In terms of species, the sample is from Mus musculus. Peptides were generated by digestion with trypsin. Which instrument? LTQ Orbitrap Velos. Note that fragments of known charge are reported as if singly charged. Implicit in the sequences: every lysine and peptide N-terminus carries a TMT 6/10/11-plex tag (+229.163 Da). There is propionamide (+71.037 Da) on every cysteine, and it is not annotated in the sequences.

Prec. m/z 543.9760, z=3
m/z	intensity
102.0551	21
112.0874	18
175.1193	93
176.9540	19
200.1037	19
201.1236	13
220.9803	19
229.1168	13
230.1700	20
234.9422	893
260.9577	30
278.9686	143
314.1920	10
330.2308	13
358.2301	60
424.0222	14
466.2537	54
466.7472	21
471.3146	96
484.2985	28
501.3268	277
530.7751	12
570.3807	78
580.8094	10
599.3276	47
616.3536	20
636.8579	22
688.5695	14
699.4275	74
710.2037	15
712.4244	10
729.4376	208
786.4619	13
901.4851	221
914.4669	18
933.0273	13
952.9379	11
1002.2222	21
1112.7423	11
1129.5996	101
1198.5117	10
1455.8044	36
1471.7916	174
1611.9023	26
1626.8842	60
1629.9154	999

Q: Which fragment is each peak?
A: {"102.06": "E immonium", "112.09": "R-NH3 immonium", "175.12": "y(1)", "230.17": "whole tag", "314.19": "y(2)-NH3", "330.23": "a(1)", "358.23": "b(1)", "466.25": "y(8)²⁺", "471.31": "b(2)", "484.30": "y(4)-NH3", "501.33": "y(4)", "530.78": "y(9)²⁺", "570.38": "b(3)", "599.33": "y(5)-NH3", "616.35": "y(5)", "636.86": "y(11)²⁺", "699.43": "b(4)", "729.44": "y(6)", "786.46": "b(5)", "901.49": "b(6)", "914.47": "y(8)-NH3", "1129.60": "b(8)", "1455.80": "b(11)", "1629.92": "parent"}

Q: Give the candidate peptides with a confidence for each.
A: QLVESDIN(+0.98)GLRR, 98%

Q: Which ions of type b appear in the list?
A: b1, b2, b3, b4, b5, b6, b8 and b11.

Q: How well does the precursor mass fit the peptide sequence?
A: Error +0.8 ppm vs. calculated m/z 543.9756.

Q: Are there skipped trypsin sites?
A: Cleavage did not occur after R11; the total is 1.